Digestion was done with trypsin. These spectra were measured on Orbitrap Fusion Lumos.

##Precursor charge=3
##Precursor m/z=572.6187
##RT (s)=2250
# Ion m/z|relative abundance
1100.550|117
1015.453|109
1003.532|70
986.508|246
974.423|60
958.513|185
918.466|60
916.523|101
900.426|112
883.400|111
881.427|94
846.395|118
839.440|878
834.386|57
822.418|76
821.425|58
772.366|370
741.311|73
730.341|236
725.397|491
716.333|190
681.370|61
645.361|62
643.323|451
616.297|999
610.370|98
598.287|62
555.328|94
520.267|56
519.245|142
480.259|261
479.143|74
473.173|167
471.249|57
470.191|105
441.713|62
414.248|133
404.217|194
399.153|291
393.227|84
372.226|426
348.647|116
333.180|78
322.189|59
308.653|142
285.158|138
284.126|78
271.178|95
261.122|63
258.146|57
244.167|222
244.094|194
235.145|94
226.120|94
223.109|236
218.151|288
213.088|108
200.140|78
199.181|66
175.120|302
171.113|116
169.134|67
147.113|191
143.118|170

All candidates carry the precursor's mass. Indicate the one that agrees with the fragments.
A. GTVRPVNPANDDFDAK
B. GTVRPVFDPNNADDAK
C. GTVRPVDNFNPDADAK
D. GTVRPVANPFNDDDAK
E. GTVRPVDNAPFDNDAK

Answer: C
How many b and y ions match? 6 for A, 7 for B, 15 for C, 6 for D and 8 for E.

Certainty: almost certain
Matched peaks: 147.113 y1, 200.140 y2-H2O, 213.088 internal-PD, 218.151 y2, 258.146 b3, 284.126 internal-PDA, 308.653 y6^2, 333.180 y3, 399.153 internal-PDAD, 404.217 y4, 414.248 b4, 470.191 internal-PDADA, 519.245 y5, 598.287 y6-H2O, 610.370 b6, 616.297 y6, 725.397 b7, 730.341 y7, 821.425 b8-H2O, 822.418 b8-NH3, 839.440 b8, 958.513 a9, 974.423 y9-NH3, 986.508 b9, 1100.550 b10